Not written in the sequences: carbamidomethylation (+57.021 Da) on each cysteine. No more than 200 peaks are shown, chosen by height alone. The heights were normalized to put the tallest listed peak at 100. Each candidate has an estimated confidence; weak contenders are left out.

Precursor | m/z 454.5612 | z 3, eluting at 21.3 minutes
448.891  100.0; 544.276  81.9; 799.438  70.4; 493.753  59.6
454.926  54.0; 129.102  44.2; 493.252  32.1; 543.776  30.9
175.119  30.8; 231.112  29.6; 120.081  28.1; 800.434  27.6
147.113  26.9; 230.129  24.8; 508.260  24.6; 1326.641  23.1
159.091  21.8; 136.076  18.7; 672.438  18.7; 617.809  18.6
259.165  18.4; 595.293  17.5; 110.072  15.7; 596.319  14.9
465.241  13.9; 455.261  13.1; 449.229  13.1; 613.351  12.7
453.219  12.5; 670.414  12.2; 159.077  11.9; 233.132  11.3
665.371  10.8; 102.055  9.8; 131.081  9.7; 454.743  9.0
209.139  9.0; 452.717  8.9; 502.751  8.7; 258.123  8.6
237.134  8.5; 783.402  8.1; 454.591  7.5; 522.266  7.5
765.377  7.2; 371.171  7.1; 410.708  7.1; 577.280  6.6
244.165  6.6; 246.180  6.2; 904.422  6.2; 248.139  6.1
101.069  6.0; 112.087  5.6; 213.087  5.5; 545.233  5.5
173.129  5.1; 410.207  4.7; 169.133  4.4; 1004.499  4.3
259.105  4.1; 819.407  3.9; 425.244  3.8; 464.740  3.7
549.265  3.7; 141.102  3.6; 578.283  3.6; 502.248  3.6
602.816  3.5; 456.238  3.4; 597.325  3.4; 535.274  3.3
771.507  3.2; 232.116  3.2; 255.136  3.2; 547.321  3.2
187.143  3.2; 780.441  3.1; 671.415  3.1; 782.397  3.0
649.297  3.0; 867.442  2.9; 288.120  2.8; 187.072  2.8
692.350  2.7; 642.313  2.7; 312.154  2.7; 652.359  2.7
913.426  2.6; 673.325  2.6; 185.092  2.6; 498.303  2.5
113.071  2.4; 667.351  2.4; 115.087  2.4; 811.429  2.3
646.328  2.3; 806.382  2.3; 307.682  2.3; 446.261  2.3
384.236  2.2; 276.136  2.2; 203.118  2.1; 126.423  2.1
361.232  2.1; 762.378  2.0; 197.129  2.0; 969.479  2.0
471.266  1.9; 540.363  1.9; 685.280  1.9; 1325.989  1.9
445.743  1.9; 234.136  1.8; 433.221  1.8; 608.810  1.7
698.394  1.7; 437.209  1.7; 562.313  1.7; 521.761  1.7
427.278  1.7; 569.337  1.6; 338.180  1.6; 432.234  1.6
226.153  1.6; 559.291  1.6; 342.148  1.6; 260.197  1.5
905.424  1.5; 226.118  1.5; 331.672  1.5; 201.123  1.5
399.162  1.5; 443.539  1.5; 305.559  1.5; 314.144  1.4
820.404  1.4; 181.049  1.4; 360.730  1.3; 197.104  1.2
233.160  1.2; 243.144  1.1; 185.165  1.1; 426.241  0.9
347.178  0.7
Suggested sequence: QFTGEWGRPQR
Confidence in the match: 99%
Modified residues: none
Chemical formula: C60H88N20O17
Precursor mass error: -1.4 ppm
Matched intensity: 31%
Bonds covered: 6 of 10
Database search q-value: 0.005
Taxon: Sordaria macrospora
Observed mass: 1360.662 Da
Residues the ladder does not order: Q1-F2, G7-Q10
Interpreted peaks: a1 at 101.069, immonium E at 102.055, immonium R-17 at 112.087, immonium F at 120.081, immonium W at 159.091, y1 at 175.119, a2 at 248.139, b2-18 at 258.123, b2-17 at 259.105, b2 at 276.136, internal TGE at 288.120, precursor-17(3+) at 448.891, precursor-17(3+) 13C at 449.229, y7(2+) at 464.740, y8(2+) at 493.252, y9(2+) at 543.776, b5-18 at 545.233, y5-17 at 596.319, y5-17 13C at 597.325, y5 at 613.351, y6-17 at 782.397, y6 at 799.438
Looks chimeric with: HRVDSPPDVLVK, 3+, precursor 454.59. Ions: y1 at 147.113, y2 at 246.180, b4 at 508.260, b5 at 595.293, y6 at 670.414, b6 at 692.350, b8 at 904.422

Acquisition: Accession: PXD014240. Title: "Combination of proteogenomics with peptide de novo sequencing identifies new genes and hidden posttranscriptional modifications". The biological material was derived from Sordaria macrospora. Conditions of this sample: strain: R19027 (wild type); genotype: wild type; genome: PRJNA391581; material: mycelium; time: 7 days; medium: BMM liquid medium; method: trypsin digestion, pH 8. Proteolysis: trypsin.